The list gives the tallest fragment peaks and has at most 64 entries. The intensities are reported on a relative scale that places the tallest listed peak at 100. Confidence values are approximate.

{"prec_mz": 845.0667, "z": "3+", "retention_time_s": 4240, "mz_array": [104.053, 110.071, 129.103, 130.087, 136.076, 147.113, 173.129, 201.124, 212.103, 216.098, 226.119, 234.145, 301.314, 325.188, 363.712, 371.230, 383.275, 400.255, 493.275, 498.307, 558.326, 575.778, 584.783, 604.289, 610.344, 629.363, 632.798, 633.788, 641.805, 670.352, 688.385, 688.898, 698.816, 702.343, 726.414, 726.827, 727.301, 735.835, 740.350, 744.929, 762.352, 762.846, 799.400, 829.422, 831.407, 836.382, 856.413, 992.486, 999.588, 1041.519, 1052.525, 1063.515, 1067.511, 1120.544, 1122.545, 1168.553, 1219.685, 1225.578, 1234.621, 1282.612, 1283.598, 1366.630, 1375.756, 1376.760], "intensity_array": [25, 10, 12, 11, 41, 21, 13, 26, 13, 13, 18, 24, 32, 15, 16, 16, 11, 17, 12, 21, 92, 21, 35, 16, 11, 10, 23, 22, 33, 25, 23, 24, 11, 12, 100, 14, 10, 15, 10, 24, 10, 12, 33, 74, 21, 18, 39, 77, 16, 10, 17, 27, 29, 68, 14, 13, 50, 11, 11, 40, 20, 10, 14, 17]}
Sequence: RLLDGDEGPNTGGMGAYCPAPQVSK (almost certain, 99%)
Mods: none
Theoretical neutral mass: 2532.1737 Da
Share of listed intensity explained: 70%
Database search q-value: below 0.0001
Source protein: Trifunctional purine biosynthetic protein adenosine-3 (Gart, Q64737)
Position in protein: 220-244
Protein's organism: Mus musculus
Explained peaks: 726.414 y7, 558.326 y5, 992.486 y9, 829.422 y8, 1120.544 y11, 136.076 imm Y, 1282.612 b13, 856.413 b8, 584.783 b11++, 641.805 b13++, 799.400 b7, 1067.511 b10, 1063.515 y10, 104.053 imm M, 670.352 b6, 234.145 y2, 632.798 b13-H2O++, 498.307 b4, 147.113 y1, 575.778 b11-H2O++, 226.119 internal-PQ, 363.712 y7++, 604.289 b12-H2O++, 735.835 b15++, 325.188 internal-PQV, 726.827 b15-H2O++, 216.098 internal-NT, 1168.553 b11, 212.103 internal-PN, 129.103 y1-H2O, 493.275 internal-PAPQV, 762.846 b16-NH3++, 1225.578 b12, 383.275 b3, 698.816 b14-NH3++, 130.087 y1-NH3, 629.363 y6, 762.352 b16-H2O++

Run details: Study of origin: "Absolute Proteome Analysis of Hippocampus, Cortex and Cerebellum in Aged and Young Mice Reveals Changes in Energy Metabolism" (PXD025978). Taxon: Mus musculus. Conditions of this sample: strain: C57BL/10J; extract: SDS lysate, MED FASP LysC and trypsin digest. Protein digestion was performed with trypsin. Fragmentation by HCD; spectra measured on Q Exactive HF.